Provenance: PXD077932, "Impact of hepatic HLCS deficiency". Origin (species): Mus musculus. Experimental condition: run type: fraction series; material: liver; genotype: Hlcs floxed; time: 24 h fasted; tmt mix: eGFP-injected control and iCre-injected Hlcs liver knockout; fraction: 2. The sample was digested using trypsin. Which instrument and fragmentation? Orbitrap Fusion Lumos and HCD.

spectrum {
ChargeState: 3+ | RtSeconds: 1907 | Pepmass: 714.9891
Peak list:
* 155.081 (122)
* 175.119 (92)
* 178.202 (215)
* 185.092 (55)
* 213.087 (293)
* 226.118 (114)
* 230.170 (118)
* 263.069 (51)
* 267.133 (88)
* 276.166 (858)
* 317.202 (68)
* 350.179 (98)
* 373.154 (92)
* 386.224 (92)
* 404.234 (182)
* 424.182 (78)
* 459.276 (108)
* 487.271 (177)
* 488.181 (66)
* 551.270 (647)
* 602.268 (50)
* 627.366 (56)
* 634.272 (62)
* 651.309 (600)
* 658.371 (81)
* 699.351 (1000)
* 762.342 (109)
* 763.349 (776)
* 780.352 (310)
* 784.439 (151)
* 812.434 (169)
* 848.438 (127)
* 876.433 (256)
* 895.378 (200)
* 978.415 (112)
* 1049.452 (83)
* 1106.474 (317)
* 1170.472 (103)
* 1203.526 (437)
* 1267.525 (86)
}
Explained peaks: 699.351 (b5-CH4SO), 276.166 (y2), 763.349 (b5), 551.270 (b3), 651.309 (y5), 1203.526 (y11-CH4SO), 1106.474 (y10-CH4SO), 780.352 (y6), 213.087 (internal PD), 876.433 (b6), 895.378 (y7), 404.234 (b2), 487.271 (b3-CH4SO), 812.434 (b6-CH4SO), 848.438 (a6), 155.081 (internal PG), 230.170 (cleaved tag), 226.118 (internal PGA), 978.415 (y8-CH4SO), 762.342 (y6-H2O), 1170.472 (y10), 175.119 (y1), 373.154 (internal PGAM(ox)), 386.224 (b2-H2O), 1267.525 (y11), 1049.452 (y9-CH4SO), 317.202 (b1), 488.181 (internal PGAM(ox)D), 634.272 (y11++), 185.092 (internal PD-CO), 263.069 (internal M(ox)D), 602.268 (y11-CH4SO++)
Peptide call: (tmt)-SSM(ox)PDLPGAM(ox)DEPYDTR 0.99
PTMs: a TMT 6/10/11-plex tag on the N-terminus, oxidation on M3 and oxidation on M10
Chemical formula: C86[13C]4H140N21[15N]O34S2
Precursor mass error: +0.3 ppm
Cleavages seen: 11 of 16
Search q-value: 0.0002